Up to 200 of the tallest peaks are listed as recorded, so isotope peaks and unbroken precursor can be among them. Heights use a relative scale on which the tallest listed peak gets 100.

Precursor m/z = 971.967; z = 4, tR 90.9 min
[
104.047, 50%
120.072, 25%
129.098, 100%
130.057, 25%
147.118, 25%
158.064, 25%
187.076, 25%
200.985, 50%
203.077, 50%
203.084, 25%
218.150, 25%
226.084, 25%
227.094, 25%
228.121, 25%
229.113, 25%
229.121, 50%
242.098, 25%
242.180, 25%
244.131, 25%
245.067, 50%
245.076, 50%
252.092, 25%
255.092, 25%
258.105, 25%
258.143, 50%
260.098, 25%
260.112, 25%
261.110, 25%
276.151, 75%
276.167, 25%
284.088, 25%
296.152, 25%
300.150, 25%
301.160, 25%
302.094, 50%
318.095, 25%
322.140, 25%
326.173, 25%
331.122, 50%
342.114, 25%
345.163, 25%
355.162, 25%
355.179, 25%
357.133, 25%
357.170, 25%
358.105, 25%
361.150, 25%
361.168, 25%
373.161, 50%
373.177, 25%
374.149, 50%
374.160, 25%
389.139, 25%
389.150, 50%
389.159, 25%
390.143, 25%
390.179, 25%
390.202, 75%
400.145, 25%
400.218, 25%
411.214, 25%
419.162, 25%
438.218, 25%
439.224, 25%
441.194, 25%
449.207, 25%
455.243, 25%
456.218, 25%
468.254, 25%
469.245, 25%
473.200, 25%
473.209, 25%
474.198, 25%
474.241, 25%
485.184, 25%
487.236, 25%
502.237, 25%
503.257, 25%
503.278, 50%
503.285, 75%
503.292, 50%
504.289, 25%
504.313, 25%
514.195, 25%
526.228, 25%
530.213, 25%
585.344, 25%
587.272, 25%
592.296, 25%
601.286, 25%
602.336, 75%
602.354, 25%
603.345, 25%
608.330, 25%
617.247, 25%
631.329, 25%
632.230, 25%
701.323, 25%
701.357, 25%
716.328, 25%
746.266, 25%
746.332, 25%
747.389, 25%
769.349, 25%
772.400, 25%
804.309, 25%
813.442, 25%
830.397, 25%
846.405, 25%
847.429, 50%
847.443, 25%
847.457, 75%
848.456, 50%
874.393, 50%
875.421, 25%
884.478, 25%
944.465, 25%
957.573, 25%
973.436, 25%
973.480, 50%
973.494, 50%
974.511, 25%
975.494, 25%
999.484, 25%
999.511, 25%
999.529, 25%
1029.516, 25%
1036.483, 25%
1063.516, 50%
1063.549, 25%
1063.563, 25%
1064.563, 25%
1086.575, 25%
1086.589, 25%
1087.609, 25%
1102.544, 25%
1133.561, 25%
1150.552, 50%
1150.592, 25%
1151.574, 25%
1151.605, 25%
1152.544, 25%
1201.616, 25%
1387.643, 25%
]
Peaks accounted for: 276.151 (y2 +EK) | 390.202 (y3 +N) | 503.285 (y4 +L) | 602.354 (y5 +V) | 847.429 (y7 +NM) | 1063.516 (y9 +SE) | 1150.552 (y10 +S) | 203.084 (b2 +MA) | 260.112 (b3 +G) | 389.150 (b4 +E) | 502.237 (b5 +I) | 373.177 (b7(2+) +KD) | 874.393 (b8 +E) | 487.236 (b9(2+) +V) | 601.286 (b11(2+) +ID) | 1387.643 (b13 +AD) | 258.143 (y2-H2O) | 830.397 (y7-NH3) | 242.098 (b3-H2O) | 592.296 (b11-H2O(2+)) | 474.241 (a5) | 846.405 (a8) | 318.095 (internal-DDS) | 345.163 (internal-NMV) | 400.218 (internal-KAEA) | 504.289 (y4 M+1)
Hits: {"MAGEIKDEVIDADDSLEEDFKAEAISSENMVLNEK": "90%"}
Modifications: none
Formula: C163H262N40O65S2
Calculated monoisotopic mass: 3883.7867 Da
Bond coverage: 16 of 34
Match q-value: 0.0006
From protein: ATP synthase subunit beta, mitochondrial (ATP2, P38482)
Protein positions: 531-565

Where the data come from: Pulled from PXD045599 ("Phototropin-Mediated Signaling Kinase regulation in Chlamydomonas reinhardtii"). Sample organism: Chlamydomonas reinhardtii. Proteins were cut into peptides with trypsin. The mass spectrometer used for acquisition was TripleTOF 5600.